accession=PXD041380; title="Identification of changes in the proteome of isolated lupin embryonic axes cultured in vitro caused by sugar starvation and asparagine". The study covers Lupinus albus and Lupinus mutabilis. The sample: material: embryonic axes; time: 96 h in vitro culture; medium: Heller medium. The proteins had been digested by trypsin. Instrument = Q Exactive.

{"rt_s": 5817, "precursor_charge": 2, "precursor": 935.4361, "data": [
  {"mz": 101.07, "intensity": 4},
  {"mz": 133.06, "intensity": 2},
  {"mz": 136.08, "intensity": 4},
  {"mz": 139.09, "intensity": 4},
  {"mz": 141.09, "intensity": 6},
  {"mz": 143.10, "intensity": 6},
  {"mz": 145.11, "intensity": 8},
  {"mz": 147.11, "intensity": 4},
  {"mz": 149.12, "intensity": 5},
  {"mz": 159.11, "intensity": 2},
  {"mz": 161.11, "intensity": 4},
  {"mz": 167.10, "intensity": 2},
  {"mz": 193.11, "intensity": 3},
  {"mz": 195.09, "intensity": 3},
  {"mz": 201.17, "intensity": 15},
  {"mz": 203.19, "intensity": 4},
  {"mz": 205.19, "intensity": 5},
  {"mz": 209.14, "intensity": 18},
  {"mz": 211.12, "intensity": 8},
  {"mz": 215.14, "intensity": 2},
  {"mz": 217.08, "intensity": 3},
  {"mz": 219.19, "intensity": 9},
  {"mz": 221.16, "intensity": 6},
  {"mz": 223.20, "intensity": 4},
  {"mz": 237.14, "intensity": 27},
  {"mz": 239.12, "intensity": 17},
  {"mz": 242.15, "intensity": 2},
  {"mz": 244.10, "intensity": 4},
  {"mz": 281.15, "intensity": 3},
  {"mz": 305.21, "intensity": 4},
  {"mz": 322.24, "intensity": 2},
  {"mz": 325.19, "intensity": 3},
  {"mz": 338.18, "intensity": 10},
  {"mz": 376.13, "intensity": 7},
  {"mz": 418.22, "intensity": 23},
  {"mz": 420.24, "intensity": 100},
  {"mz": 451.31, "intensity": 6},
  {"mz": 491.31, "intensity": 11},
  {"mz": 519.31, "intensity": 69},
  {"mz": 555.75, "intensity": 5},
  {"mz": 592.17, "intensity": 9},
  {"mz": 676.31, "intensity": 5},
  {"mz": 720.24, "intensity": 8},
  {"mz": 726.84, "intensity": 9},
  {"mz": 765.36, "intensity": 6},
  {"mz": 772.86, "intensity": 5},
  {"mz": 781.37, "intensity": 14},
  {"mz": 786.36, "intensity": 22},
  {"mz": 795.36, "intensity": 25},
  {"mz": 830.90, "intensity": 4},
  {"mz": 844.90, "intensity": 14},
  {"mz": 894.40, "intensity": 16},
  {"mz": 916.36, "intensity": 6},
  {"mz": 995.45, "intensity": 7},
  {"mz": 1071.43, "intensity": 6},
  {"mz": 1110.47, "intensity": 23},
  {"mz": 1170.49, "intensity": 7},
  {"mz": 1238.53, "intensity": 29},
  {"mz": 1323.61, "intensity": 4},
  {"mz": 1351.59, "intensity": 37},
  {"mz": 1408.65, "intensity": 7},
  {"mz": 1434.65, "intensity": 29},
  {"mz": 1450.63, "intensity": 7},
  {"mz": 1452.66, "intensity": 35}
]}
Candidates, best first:
1) (itraq8)-DVPC(mmts)ETDQLTHVY (confidence 99%)
Modified residues: an iTRAQ 8-plex tag on the N-terminus and methylthio (MMTS) blocking on C4
Molecular formula: C73[13C]7H124N19[15N]O27S2
Bonds covered: 10 of 12
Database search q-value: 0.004
Stretches of unproven order: P3-C4, L9-T10
Peaks accounted for:
| m/z | ion |
|---|---|
| 211.12 | internal TH-CO |
| 239.12 | internal TH |
| 242.15 | internal QL |
| 281.15 | y2+ |
| 305.21 | tag ion |
| 338.18 | internal THV |
| 420.24 | b1+ |
| 491.31 | a2+ |
| 519.31 | b2+ |
| 592.17 | internal PC(mmts)ETD |
| 720.24 | internal PC(mmts)ETDQ |
| 765.36 | b4+ |
| 786.36 | b11-H2O++ |
| 795.36 | b11++ |
| 844.90 | b12++ |
| 894.40 | b5+ |
| 995.45 | b6+ |
| 1110.47 | b7+ |
| 1238.53 | b8+ |
| 1434.65 | b10-H2O+ |
| 1450.63 | y12+ |
| 1452.66 | b10+ |